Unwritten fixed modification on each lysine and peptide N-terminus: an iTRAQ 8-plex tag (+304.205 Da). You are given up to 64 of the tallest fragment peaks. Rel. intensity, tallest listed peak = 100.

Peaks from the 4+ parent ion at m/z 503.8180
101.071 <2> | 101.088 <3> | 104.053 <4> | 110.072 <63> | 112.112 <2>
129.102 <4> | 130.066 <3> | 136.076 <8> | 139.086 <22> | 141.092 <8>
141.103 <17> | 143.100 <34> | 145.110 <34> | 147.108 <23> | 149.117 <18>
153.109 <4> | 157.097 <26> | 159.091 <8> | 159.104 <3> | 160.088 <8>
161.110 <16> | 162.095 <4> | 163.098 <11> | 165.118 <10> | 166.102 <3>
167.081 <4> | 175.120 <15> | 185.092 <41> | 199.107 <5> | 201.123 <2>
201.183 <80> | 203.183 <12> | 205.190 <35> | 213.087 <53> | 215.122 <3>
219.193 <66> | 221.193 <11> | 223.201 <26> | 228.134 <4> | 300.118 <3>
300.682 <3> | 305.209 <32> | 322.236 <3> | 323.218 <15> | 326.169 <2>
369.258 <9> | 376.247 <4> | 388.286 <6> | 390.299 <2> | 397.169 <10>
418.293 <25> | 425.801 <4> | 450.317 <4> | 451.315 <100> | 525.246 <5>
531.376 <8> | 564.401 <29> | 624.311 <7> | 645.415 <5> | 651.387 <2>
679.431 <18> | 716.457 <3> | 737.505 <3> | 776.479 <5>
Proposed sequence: KLTTPSPDLK - almost certain, 99%
PTMs: only the fixed ones; Molecular formula: C70[13C]21H158N21[15N]3O25; Calculated mass: 2011.2446 Da; Backbone bonds with an ion: 6 of 9; Neutral mass: 2011.243 Da
Matched peaks: 451.315 = y1; 305.209 = tag ion; 564.401 = y2; 679.431 = y3; 369.258 = b1++; 776.479 = y4; 425.801 = b2++; 737.505 = b1

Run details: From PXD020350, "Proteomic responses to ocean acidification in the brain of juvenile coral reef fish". Species sampled: Acanthochromis polyacanthus. Whole brain proteins from AllPrep flow-through, acetone precipitated, urea lysis, trypsin digestion, Sep-Pak desalting, iTRAQ 8-plex labelling of pooled samples, SCX fractionation into 15 fractions, nanoLC-MS/MS on Q Exactive HF, positive mode, top-10 HCD, three technical replicates. Peptides were generated by digestion with trypsin. Recorded on Q Exactive HF.